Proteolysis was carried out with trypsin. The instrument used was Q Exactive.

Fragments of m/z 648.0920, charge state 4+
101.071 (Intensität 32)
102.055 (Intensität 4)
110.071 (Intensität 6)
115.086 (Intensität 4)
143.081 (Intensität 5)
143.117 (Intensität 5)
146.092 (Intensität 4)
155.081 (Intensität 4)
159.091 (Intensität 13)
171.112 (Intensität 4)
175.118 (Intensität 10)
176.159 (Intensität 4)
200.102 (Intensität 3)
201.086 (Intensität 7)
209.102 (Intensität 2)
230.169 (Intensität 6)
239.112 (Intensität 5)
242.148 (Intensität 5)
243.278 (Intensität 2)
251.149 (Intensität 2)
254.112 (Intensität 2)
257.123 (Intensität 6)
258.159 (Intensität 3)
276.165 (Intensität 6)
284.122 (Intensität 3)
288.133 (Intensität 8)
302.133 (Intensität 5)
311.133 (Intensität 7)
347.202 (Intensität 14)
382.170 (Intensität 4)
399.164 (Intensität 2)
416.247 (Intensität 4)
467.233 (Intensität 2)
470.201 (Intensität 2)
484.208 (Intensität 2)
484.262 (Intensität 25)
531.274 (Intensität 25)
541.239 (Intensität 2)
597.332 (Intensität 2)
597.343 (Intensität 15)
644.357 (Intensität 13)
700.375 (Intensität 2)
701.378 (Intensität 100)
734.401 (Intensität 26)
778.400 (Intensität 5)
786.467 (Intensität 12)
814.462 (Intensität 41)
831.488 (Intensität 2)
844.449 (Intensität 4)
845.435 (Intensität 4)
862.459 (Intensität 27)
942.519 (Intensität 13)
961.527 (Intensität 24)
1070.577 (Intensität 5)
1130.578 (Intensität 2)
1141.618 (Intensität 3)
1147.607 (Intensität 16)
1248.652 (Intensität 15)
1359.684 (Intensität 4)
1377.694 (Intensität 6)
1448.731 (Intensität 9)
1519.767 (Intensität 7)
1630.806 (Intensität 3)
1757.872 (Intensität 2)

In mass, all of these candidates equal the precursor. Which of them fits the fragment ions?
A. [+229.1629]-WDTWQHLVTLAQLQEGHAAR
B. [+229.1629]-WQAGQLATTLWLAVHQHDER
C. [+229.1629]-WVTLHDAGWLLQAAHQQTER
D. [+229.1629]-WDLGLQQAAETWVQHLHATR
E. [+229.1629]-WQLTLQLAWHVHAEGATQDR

D fits best. Per candidate, the matched b and y ions number 4 for A, 2 for B, 2 for C, 21 for D and 2 for E.

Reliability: 99%
Ions assigned: y1 175.118 | y2 276.165 | y3 347.202 | y4 484.262 | y5 597.343 | y6 734.401 | y7 862.459 | y8 961.527 | y9 1147.607 | y10 1248.652 | y11 1377.694 | y12 1448.731 | y13 1519.767 | b1 416.247 | b2 531.274 | b3 644.357 | b4 701.378 | b5 814.462 | b6 942.519 | b7 1070.577 | b8 1141.618 | y4-NH3 467.233 | y7-H2O 844.449 | y7-NH3 845.435 | y9-NH3 1130.578 | y11-H2O 1359.684 | y14-NH3 1630.806 | y15-H2O 1757.872 | a5 786.467 | int AA-CO 115.086 | int AA 143.081 | int LG-CO 143.117 | int LG 171.112 | int QA 200.102 | int AE 201.086 | int HA 209.102 | int LQ 242.148 | int HL 251.149 | int QQ 257.123 | int AET-H2O 284.122 | int TW 288.133 | int AET 302.133 | Q immonium 101.071 | E immonium 102.055 | H immonium 110.071 | W immonium 159.091 | intact tag 230.169